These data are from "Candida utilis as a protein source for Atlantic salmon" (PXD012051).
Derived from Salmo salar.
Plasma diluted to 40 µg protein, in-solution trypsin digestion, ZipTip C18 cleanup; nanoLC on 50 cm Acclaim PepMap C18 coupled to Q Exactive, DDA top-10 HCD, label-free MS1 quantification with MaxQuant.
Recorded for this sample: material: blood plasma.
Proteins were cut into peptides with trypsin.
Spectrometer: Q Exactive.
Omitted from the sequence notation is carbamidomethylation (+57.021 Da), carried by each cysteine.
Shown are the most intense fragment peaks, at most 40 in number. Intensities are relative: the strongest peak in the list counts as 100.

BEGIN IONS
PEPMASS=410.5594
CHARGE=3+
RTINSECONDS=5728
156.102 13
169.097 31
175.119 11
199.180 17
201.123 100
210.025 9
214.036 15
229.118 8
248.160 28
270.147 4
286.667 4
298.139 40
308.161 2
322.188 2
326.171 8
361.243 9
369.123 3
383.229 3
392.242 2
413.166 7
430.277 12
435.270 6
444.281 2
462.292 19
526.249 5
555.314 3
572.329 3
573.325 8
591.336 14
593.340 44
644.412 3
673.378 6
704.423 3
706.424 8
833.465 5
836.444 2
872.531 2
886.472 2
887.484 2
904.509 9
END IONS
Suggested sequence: DIPAEIETLTK (0.99)
Modifications: none | Elemental formula: C54H92N12O20 | Precursor error: +1.0 ppm | Matched intensity: 62% | Backbone bonds with an ion: 8 of 10 | Source protein: Type-4 ice-structuring protein LS-12 (AFP4, B5XDA4) | Location: 26-36 | Measured neutral mass: 1228.656 Da
Peak assignments: 248.160 y2, 361.243 y3, 462.292 y4, 591.336 y5, 704.423 y6, 833.465 y7, 904.509 y8, 229.118 b2, 326.171 b3, 526.249 b5, 444.281 y4-H2O, 573.325 y5-H2O, 887.484 y8-NH3, 308.161 b3-H2O, 201.123 a2, 169.097 int(PA), 298.139 int(PAE)